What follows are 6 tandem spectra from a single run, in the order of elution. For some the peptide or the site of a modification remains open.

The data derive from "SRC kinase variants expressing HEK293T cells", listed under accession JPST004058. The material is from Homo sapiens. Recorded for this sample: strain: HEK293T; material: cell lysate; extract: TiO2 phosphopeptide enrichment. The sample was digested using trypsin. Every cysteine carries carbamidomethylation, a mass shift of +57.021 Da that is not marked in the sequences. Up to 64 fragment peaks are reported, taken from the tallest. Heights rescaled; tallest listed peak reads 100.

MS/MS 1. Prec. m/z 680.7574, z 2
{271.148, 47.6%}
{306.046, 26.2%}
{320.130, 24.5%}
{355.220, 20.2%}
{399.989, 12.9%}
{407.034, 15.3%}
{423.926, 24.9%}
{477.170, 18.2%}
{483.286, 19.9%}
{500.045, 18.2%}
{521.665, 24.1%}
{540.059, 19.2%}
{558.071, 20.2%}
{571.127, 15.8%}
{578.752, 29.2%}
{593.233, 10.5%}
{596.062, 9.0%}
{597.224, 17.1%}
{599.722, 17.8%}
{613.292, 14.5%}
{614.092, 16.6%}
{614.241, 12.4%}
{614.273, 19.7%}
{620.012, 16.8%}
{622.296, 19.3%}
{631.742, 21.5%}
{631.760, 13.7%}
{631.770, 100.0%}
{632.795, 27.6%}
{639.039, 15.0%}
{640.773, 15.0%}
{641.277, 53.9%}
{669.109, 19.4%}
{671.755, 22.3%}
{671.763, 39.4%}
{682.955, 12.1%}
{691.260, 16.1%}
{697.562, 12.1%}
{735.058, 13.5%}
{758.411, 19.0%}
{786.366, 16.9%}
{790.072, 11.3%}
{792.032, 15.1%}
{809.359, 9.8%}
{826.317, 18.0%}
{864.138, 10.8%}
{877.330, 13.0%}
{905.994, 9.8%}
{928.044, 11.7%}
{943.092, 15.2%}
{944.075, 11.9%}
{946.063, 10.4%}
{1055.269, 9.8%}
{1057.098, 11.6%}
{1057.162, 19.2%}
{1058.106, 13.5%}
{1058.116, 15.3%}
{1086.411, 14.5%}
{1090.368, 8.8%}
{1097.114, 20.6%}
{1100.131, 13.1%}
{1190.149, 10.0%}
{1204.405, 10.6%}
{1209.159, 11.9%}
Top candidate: RNPS[Phospho]PDHSY[Phospho]K
How sure: very strong
Source protein: U2 small nuclear ribonucleoprotein auxiliary factor 35 kDa subunit-related protein 2 (ZRSR2, Q15696)
Protein's organism: Homo sapiens
Measured neutral mass: 1359.500 Da
Assignments: 271.15 b2, 477.17 y3, 614.24 y4, 631.77 p-H3PO4^2, 671.76 p-H2O^2, 786.37 b7-H3PO4, 826.32 y6, 1090.37 y8, 1204.41 y9

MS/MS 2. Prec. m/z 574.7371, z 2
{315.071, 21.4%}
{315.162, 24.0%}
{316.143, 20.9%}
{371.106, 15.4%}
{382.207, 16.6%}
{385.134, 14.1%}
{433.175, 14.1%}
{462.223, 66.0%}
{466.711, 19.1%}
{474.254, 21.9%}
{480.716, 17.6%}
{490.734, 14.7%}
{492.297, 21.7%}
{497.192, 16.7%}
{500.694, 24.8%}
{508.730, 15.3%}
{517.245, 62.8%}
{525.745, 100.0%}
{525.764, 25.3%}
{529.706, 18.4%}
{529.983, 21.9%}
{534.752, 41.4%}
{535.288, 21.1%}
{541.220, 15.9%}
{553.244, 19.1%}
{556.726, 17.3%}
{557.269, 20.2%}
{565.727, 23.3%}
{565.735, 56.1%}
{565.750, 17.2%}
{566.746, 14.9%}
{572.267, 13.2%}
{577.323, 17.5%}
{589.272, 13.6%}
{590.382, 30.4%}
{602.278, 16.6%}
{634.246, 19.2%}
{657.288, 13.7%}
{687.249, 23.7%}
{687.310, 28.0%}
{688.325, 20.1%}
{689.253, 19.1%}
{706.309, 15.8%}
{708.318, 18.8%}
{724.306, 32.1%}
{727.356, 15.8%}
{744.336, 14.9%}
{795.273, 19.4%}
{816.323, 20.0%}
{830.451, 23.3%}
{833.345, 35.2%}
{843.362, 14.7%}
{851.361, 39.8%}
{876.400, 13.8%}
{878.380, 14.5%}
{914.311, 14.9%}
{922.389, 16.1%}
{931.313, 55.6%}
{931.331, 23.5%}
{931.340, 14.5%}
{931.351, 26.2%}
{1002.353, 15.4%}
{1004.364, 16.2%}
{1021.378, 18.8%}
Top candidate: TRS[Phospho]FDEDAK
How sure: weak
Not ruled out: T[Phospho]RSFDEDAK - weak
Source protein: Chromatin-remodeling ATPase INO80 (INO80, Q9ULG1)
Protein's organism: Homo sapiens
Measured neutral mass: 1147.460 Da
Assignments for the leading candidate: 315.16 y3-H2O, 462.22 y4, 474.25 b4-H3PO4, 525.75 p-H3PO4^2, 565.73 p-H2O^2, 589.27 b5-H3PO4, 687.25 b5, 706.31 y6-H2O, 724.31 y6, 833.35 b7-H3PO4, 931.31 b7, 1002.35 b8

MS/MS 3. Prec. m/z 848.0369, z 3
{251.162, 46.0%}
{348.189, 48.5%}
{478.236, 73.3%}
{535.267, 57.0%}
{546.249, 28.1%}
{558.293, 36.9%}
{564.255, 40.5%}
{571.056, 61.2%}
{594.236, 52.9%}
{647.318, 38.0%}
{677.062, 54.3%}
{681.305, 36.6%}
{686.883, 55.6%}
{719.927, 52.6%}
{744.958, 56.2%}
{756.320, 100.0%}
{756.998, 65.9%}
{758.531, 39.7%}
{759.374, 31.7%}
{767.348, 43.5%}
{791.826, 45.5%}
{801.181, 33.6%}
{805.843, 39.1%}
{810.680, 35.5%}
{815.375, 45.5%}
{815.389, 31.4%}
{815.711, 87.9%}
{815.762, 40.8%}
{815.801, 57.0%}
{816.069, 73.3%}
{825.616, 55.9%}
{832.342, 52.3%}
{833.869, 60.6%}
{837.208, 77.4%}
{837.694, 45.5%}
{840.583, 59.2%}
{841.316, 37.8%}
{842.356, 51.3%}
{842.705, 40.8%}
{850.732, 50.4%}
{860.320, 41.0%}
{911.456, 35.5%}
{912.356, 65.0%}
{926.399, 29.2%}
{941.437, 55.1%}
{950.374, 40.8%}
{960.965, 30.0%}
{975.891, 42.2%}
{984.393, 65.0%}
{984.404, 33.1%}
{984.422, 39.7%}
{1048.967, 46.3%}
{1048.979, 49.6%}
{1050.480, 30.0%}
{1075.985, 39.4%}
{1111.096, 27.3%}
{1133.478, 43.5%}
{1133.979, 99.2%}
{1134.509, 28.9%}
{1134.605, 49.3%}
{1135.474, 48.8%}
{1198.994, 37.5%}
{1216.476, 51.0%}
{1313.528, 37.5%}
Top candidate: YLANIEQQHGNS[Phospho]GRNSESESNK
How sure: very weak
Not ruled out: YLANIEQQHGNSGRNSESES[Phospho]NK - very weak; YLANIEQQHGNSGRNS[Phospho]ESESNK - very weak; YLANIEQQHGNSGRNSES[Phospho]ESNK - very weak
Source protein: Nuclear pore complex protein Nup50 (NUP50, Q9UKX7)
Protein's organism: Homo sapiens
Measured neutral mass: 2541.089 Da
Assignments for the leading candidate: 348.19 b3, 546.25 y5-H2O, 558.29 b5-NH3, 564.26 y5, 791.83 y14^2, 815.38 p-H3PO4^3, 815.39 b7-NH3, 815.71 p-H3PO4^3 13C, 842.36 p-NH3^3, 975.89 y17-NH3^2, 984.39 y17^2, 1048.97 b19-H3PO4^2, 1050.48 y9, 1133.48 y20^2, 1133.98 y20^2 13C

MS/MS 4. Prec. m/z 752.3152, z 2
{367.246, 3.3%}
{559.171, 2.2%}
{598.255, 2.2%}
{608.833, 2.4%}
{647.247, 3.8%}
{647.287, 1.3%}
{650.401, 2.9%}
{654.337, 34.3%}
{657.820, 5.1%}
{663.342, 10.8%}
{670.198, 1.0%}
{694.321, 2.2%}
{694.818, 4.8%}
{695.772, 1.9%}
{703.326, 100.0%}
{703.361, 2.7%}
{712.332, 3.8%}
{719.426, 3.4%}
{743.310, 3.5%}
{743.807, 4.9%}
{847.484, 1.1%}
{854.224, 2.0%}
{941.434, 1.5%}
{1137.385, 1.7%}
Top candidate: IPRPSVS[Phospho]QGCS[Phospho]R
How sure: very strong
Source protein: CLIP-associating protein 2 (CLASP2, O75122)
Protein's organism: Homo sapiens
Measured neutral mass: 1502.616 Da
Assignments: 367.25 b3, 559.17 y4, 598.26 y10-H3PO4^2, 647.25 y10^2, 650.40 b6, 670.20 y5-NH3, 695.77 y11^2, 703.33 p-H3PO4^2, 719.43 b7-H3PO4, 743.31 p-H2O^2, 743.81 p-NH3^2, 847.48 b8-H3PO4, 854.22 y6, 1137.39 y9

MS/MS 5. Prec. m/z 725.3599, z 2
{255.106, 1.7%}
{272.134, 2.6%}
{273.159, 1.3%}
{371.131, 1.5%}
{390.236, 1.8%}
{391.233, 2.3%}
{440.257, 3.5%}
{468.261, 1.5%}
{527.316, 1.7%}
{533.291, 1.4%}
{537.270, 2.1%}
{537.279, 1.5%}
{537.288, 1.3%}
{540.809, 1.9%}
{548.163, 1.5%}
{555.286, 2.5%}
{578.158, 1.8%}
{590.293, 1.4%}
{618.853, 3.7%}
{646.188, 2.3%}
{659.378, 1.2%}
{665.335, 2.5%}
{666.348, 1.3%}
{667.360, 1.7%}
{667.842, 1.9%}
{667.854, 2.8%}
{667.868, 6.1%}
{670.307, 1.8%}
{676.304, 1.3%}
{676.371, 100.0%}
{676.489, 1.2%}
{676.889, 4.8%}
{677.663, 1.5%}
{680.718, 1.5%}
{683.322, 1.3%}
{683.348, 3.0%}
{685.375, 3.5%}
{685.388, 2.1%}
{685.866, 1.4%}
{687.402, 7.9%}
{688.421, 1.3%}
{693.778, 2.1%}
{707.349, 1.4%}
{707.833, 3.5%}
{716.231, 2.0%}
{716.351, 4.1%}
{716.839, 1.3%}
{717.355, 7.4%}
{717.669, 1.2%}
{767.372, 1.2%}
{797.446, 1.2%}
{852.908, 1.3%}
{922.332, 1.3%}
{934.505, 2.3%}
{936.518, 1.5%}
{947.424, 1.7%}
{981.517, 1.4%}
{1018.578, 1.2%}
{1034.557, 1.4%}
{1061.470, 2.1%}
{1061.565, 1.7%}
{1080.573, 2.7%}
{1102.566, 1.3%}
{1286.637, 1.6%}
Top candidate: DRPVSQPS[Phospho]LVGSK
How sure: strong
Not ruled out: DRPVSQPSLVGS[Phospho]K - very weak
Source protein: Serine/threonine-protein kinase WNK1 (WNK1, Q9H4A3)
Protein's organism: Homo sapiens
Measured neutral mass: 1448.705 Da
Assignments for the leading candidate: 255.11 b2-NH3, 272.13 b2, 273.16 y3-H2O, 390.24 y4, 468.26 b4, 537.28 b5-H2O, 540.81 y11-H3PO4^2, 555.29 b5, 618.85 y12-H3PO4^2, 665.34 b6-H2O, 667.84 y12^2, 670.31 y6, 676.37 p-H3PO4^2, 683.35 b6, 716.35 p-H2O^2, 716.84 p-NH3^2, 767.37 y7, 797.45 y8-H3PO4, 1061.57 b10-H3PO4

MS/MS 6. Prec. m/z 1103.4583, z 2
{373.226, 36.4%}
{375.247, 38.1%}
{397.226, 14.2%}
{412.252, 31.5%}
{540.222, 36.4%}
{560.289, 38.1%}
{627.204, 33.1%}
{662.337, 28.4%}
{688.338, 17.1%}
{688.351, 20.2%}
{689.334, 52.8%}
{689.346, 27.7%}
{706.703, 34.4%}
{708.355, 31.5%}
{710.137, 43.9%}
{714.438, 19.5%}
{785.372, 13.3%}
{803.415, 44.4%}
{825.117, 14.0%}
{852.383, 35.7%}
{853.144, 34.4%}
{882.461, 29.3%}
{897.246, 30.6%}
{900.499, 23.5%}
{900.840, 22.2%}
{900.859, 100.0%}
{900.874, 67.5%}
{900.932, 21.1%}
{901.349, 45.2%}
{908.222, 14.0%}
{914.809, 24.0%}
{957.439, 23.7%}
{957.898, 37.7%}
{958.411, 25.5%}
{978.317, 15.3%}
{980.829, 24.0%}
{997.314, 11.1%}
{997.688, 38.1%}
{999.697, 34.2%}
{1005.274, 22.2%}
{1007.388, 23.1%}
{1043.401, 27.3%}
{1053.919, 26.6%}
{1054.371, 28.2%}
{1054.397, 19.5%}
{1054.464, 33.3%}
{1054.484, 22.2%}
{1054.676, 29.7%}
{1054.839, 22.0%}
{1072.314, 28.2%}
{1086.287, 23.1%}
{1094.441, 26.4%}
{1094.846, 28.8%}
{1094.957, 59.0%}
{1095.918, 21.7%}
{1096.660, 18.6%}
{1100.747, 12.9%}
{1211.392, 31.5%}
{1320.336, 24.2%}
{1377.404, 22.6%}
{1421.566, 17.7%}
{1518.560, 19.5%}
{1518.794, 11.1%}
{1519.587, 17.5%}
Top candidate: EYIPGQPPLS[Phospho]QSSDSS[Phospho]PTR
How sure: very weak
Not ruled out: EYIPGQPPLSQS[Phospho]SDSS[Phospho]PTR - very weak; EYIPGQPPLSQSS[Phospho]DSS[Phospho]PTR - very weak; EYIPGQPPLS[Phospho]QSS[Phospho]DSSPTR - very weak
Measured neutral mass: 2204.902 Da
Assignments for the leading candidate: 373.23 y3, 540.22 y4, 688.34 b6, 785.37 b7, 900.86 y16^2, 1054.46 p-H3PO4^2, 1094.44 p-H2O^2, 1094.96 p-NH3^2, 1211.39 y10, 1518.56 y13